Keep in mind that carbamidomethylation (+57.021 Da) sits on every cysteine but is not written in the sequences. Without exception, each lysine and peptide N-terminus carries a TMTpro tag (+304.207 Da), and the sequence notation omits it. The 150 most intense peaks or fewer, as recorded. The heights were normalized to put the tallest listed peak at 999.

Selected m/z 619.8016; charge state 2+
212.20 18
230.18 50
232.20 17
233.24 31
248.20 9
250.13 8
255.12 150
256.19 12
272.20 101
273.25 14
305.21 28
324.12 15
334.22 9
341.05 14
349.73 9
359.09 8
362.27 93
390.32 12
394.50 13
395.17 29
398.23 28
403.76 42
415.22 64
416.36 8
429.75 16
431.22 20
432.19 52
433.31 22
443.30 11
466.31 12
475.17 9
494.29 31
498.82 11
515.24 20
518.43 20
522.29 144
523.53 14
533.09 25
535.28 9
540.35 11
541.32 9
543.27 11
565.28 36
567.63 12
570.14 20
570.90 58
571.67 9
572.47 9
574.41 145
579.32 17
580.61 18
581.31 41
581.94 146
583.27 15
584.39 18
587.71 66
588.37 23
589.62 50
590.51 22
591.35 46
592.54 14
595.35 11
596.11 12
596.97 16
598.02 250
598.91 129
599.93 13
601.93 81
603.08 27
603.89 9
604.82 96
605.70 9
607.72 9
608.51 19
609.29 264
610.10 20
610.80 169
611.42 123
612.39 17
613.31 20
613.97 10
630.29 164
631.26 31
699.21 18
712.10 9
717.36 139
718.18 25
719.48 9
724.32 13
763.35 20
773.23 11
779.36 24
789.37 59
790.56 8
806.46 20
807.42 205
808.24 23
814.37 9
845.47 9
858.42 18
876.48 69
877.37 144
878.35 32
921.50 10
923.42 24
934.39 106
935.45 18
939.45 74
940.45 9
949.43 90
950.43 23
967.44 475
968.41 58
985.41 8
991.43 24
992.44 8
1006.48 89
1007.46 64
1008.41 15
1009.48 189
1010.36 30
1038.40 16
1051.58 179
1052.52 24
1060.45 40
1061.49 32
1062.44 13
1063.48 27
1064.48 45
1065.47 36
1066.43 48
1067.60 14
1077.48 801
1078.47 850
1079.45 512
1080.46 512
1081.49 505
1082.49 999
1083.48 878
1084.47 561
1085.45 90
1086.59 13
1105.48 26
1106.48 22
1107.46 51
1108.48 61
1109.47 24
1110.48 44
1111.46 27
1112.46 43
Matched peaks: 272.20 -> y2; 432.19 -> y3; 630.29 -> y5; 717.36 -> y6; 877.37 -> y7; 362.27 -> b1; 522.29 -> b2; 609.29 -> b3; 807.42 -> b5; 967.44 -> b6; 1064.48 -> b7; 255.12 -> y2-NH3; 415.22 -> y3-NH3; 515.24 -> y4-H2O; 613.31 -> y5-NH3; 591.35 -> b3-H2O; 789.37 -> b5-H2O; 949.43 -> b6-H2O; 494.29 -> a2; 581.31 -> a3; 779.36 -> a5; 939.45 -> a6; 610.80 -> precursor-H2O²⁺; 416.36 -> y3-NH3+i; 592.54 -> b3-H2O+i; 610.10 -> b3+i; 631.26 -> y5+i; 718.18 -> y6+i; 790.56 -> b5-H2O+i; 808.24 -> b5+i; 878.35 -> y7+i; 950.43 -> b6-H2O+i; 968.41 -> b6+i; 1065.47 -> b7+i
Leading candidate: GCSPTCPR [near certain, 99%]
Molecular formula: C43[13C]7H84N14[15N]2O16S2; Error: +1.5 ppm; Bonds covered: 6 of 7; Protein: Similar to lymphocyte antigen 6 complex, locus E, isoform CRA_a (Ly6e, A6HRZ9); Protein positions: 75-82; Taxon: Rattus norvegicus

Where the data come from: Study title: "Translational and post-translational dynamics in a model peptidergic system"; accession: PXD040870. The sample under study is from Rattus norvegicus. Recorded for this sample: strain: Sprague Dawley; material: supraoptic nucleus (neuronal cell bodies); group: treatments mixed within TMT plex: control and 48 h water deprivation; fraction: 12. Cleaved with trypsin. Data were collected with CID fragmentation on Orbitrap Fusion Lumos. Fragment masses are of low resolution, good to about 0.5 m/z.